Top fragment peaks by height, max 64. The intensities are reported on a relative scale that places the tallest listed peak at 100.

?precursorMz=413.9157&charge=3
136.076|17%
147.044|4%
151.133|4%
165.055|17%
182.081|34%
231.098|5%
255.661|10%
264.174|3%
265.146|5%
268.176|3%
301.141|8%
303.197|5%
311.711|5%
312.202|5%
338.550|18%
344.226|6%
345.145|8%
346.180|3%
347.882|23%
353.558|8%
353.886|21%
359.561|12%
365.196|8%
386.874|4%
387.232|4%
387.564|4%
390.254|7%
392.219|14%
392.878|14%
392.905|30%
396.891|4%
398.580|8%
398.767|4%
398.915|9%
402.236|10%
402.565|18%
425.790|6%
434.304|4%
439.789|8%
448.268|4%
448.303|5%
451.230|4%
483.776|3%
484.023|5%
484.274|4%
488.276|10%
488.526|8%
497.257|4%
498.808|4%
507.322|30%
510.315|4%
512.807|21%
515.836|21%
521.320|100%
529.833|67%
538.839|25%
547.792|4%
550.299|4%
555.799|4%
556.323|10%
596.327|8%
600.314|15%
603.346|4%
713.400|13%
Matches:
#1 KRNKLRVYY (0.99)
Formula: C57H94N18O13
Calculated mass: 1238.7248 Da
Mass error: +0.4 ppm
Matched intensity: 42%
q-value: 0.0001
Organism: Homo sapiens
Observed mass: 1238.725 Da
Fragment matches: 182.081 [y1 +Y], 345.145 [y2 +Y], 600.314 [y4 +RV], 713.400 [y5 +L], 556.323 [y8(2+) +RNK], 264.174 [b4(2+)], 398.767 [b6(2+) +LR], 448.303 [b7(2+) +V], 529.833 [b8(2+) +Y], 268.176 [b2-17], 510.315 [b4-17], 255.661 [b4-17(2+)], 311.711 [b5-18(2+)], 312.202 [b5-17(2+)], 390.254 [b6-17(2+)], 439.789 [b7-17(2+)], 521.320 [b8-17(2+)], 136.076 [Imm-Y]

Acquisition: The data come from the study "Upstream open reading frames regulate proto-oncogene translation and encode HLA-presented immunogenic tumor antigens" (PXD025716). Species of origin: Homo sapiens. The workflow contained no protease digestion step. MS/MS fragmentation: CID.